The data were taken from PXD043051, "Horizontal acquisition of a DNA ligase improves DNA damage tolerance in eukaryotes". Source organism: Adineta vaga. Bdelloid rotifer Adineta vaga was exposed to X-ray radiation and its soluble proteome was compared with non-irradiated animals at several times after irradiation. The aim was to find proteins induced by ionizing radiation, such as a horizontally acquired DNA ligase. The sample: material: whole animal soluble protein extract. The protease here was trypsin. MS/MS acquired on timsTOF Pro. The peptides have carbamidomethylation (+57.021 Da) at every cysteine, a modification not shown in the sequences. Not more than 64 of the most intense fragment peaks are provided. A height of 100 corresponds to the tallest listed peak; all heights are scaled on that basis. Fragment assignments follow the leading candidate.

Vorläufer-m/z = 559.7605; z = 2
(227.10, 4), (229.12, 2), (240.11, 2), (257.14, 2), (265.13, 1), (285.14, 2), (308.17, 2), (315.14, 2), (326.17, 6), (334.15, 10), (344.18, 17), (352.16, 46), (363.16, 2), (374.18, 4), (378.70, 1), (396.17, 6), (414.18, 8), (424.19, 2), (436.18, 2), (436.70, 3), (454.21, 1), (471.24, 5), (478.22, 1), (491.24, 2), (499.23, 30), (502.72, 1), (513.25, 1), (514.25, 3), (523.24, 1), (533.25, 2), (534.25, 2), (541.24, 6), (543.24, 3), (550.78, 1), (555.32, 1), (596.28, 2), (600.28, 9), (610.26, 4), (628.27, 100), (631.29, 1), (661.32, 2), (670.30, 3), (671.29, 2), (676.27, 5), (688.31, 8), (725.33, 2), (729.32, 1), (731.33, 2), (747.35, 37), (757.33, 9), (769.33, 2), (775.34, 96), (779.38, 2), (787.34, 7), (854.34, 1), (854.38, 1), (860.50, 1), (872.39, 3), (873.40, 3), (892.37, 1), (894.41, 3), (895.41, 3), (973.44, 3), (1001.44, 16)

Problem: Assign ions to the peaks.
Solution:
y3 +PEV 344.18
y4 +F 491.24
b3 +DVH 352.16
b4 +F 499.23
b5 +E 628.27
b6 +F 775.34
b7 +P 872.39
b7++ 436.70
b8 +E 1001.44
y2-H2O 229.12
y3-H2O 326.17
b3-H2O 334.15
b5-H2O 610.26
b6-H2O 757.33
b7-H2O 854.38
a4 471.24
a5 600.28
a6 747.35
a8 973.44
int. PE 227.10
int. HF-CO 257.14
int. HF 285.14
int. HFE-H2O 396.17
int. HFE 414.18
int. FEF 424.19
int. VHFE 513.25
b7 13C 873.40

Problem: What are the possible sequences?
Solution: DVHFEFPEV, 0.99

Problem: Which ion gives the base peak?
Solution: Identity of m/z 628.27: b5 - the first 5 residues (DVHFE), charge 1+.

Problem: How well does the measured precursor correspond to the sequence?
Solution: Since the calculated m/z is 559.7613, the error works out to -1.4 ppm.

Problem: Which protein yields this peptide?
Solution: 40S ribosomal protein S7 (EDS130_LOCUS14143, A0A814FSQ2, Adineta ricciae), residues 229 to 237; it is shared, with other genes numbering 7.

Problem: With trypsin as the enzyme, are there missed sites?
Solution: No, none.